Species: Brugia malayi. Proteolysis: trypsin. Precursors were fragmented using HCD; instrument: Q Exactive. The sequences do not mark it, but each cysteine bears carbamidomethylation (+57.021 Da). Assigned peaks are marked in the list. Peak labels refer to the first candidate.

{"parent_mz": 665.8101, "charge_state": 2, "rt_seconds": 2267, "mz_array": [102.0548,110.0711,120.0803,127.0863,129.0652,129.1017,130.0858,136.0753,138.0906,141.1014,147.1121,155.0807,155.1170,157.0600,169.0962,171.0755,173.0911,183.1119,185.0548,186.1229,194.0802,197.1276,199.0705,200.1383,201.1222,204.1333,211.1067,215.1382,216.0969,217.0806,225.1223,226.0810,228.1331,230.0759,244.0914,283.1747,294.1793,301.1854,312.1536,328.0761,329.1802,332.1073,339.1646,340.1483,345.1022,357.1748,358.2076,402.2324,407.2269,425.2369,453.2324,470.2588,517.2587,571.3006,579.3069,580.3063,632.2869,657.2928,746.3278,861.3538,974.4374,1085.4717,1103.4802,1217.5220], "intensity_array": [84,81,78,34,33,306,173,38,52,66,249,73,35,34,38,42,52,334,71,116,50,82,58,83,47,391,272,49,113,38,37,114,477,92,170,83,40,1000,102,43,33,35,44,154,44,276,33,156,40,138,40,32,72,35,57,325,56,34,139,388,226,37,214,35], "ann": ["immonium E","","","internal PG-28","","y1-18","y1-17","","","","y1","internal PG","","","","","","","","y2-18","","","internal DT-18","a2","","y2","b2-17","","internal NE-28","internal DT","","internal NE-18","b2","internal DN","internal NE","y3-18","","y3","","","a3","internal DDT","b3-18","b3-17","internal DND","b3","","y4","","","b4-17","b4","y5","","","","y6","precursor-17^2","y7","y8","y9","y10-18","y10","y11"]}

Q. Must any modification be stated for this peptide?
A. No reportable modification.

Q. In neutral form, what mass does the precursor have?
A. The value is 1329.606 Da, the product of (m/z − 1.00728) and 2.

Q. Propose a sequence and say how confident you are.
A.
- LNELDNDDTPGK, probability 0.99

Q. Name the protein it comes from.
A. Papain family cysteine protease containing protein (Bm99, A0A4E9FL21), residues 47 to 58; it is shared, with other genes numbering 4.

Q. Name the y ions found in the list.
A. y1, y2, y3, y4, y5, y6, y7, y8, y9, y10 and y11.

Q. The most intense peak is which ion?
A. m/z 301.1854 is due to y3, that is, the last 3 residues (PGK), charge 1+.

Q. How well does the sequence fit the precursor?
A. The computed m/z is 665.8097; the error is therefore +0.6 ppm.